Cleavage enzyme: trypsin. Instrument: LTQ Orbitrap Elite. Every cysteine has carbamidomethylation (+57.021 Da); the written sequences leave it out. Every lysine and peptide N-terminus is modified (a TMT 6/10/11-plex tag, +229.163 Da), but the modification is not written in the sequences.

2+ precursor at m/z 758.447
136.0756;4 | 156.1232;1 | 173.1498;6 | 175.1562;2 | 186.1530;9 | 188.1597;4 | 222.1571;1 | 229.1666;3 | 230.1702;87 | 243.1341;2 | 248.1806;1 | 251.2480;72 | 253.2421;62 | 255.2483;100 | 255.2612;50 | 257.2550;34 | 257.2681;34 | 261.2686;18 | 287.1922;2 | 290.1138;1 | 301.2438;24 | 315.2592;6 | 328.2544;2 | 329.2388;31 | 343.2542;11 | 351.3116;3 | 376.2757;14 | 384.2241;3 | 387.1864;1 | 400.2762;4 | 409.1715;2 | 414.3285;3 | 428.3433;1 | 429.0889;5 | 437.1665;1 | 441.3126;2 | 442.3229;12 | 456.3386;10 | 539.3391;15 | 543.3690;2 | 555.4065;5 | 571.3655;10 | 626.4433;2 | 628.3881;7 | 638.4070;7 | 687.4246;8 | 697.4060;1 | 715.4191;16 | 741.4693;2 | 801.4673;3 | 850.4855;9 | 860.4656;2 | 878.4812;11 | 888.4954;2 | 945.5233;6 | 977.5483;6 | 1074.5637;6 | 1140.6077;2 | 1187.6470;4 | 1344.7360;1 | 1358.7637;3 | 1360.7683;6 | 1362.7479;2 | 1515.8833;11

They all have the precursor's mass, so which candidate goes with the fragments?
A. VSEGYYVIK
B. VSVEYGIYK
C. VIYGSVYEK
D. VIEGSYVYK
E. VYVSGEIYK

It's D: VIEGSYVYK. b and y ions that find a matching peak: 4 for A, 6 for B, 7 for C, 16 for D and 6 for E.

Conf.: 0.99
Ion assignments: 376.2757 = y1 +K; 539.3391 = y2 +Y; 638.4070 = y3 +V; 801.4673 = y4 +Y; 888.4954 = y5 +S; 945.5233 = y6 +G; 1074.5637 = y7 +E; 1187.6470 = y8 +I; 329.2388 = b1 +V; 442.3229 = b2 +I; 571.3655 = b3 +E; 628.3881 = b4 +G; 715.4191 = b5 +S; 878.4812 = b6 +Y; 977.5483 = b7 +V; 1140.6077 = b8 +Y; 697.4060 = b5-H2O; 860.4656 = b6-H2O; 301.2438 = a1; 414.3285 = a2; 543.3690 = a3; 687.4246 = a5; 850.4855 = a6; 1515.8833 = parent; 387.1864 = internal IEGS; 437.1665 = internal EGSY; 136.0756 = Y immonium; 230.1702 = whole tag